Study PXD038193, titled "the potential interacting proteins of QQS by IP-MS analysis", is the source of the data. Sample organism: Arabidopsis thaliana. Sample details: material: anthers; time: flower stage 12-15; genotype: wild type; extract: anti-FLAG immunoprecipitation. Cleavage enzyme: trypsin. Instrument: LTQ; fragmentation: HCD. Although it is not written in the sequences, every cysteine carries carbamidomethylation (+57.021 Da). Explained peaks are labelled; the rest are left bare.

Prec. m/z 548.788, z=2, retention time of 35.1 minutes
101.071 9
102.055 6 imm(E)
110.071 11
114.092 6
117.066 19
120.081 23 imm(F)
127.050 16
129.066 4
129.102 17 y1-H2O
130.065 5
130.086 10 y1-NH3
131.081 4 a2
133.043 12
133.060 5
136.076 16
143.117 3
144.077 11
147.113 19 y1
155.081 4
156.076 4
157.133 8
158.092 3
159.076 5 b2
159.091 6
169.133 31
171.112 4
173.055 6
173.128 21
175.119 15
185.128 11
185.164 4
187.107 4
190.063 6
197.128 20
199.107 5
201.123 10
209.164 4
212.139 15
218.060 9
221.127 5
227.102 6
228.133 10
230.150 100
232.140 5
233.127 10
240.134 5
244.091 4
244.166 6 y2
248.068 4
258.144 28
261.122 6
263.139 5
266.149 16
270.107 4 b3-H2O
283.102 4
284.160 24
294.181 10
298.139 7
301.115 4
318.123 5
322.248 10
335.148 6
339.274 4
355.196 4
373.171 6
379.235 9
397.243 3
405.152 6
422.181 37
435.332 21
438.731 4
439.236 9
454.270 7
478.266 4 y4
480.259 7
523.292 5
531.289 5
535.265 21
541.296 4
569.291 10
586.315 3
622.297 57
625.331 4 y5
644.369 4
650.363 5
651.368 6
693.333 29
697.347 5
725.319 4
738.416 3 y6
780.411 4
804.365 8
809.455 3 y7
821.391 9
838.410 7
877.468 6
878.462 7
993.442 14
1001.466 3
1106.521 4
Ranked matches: {"ASEALFFSPK": 0.90}
Share of listed intensity explained: 11%; Cleavages seen: 7 of 9; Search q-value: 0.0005; Observed mass: 1095.561 Da; Residues the ladder does not order: A1-S2, F7-S8